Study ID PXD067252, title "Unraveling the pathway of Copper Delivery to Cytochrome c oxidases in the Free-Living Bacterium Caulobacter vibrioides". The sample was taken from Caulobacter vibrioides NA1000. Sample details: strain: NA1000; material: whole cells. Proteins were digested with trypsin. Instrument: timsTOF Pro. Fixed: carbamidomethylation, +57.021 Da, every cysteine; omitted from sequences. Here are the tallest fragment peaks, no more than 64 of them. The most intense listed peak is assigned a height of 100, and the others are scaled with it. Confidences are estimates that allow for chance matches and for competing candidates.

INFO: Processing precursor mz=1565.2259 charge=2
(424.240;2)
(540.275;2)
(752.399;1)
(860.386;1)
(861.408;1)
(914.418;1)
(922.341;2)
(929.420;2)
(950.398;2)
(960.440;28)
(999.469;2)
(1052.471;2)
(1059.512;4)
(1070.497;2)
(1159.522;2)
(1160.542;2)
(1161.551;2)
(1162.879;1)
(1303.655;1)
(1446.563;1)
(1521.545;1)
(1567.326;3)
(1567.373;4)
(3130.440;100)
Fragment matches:
* 960.440 = y(10)
* 1059.512 = y(11) +V
* 1160.542 = y(12) +T
* 752.399 = b(9)
* 999.469 = b(11) +CS
* 1070.497 = b(12) +A
* 1161.551 = y(12) 13C
Top candidate: DAPALAAAACSASPMWAANAATVTPSADAADGR, toss-up